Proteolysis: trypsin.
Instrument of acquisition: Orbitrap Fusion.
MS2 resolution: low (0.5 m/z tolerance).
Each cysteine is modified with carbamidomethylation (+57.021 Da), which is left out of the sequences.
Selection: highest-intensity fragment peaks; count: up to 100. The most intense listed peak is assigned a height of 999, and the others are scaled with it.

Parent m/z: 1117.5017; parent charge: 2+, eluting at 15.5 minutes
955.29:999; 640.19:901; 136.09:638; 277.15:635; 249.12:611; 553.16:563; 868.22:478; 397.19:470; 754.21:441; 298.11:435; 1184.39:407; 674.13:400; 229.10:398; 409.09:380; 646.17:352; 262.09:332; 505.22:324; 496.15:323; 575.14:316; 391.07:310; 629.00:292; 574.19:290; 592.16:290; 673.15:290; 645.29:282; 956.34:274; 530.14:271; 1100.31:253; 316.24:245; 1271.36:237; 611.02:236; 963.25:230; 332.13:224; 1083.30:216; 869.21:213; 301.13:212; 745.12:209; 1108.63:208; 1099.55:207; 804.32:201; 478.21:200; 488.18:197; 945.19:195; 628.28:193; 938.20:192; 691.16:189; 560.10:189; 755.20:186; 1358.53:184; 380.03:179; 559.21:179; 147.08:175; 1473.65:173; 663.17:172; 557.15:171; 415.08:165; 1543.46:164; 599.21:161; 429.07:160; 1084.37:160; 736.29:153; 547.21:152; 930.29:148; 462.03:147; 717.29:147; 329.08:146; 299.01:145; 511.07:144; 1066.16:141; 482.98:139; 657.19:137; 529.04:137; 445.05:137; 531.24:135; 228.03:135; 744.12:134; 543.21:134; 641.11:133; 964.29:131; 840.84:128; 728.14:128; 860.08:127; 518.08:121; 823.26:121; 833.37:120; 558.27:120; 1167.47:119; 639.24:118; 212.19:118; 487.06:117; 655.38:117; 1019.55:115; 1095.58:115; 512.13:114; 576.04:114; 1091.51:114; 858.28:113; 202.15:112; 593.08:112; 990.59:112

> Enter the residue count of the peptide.
21 residues long.

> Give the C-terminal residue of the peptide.
It is lysine (K).

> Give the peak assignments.
147.08 → y1
262.09 → y2
409.09 → y3
496.15 → y4
553.16 → y5
640.19 → y6
754.21 → y7
868.22 → y8
955.29 → y9
1083.30 → y10
1184.39 → y11
1271.36 → y12
1358.53 → y13
1543.46 → y15
277.15 → b2
391.07 → b3
505.22 → b4
592.16 → b5
691.16 → b6
963.25 → b9
487.06 → b4-H2O
488.18 → b4-NH3
574.19 → b5-H2O
575.14 → b5-NH3
673.15 → b6-H2O
674.13 → b6-NH3
858.28 → b8-H2O
249.12 → a2
663.17 → a6
1108.63 → prec-H2O++
576.04 → b5-NH3 13C
593.08 → b5 13C
641.11 → y6 13C
755.20 → y7 13C
869.21 → y8 13C
956.34 → y9 13C
964.29 → b9 13C
1084.37 → y10 13C

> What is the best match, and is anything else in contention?
YLNNSVANSSTQSNNSGSFDK
P(correct): 99%

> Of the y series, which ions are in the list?
y1, y2, y3, y4, y5, y6, y7, y8, y9, y10, y11, y12, y13 and y15.

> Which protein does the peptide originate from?
Protein claret segregational (ncd, P20480, Drosophila melanogaster), residues 680 to 700.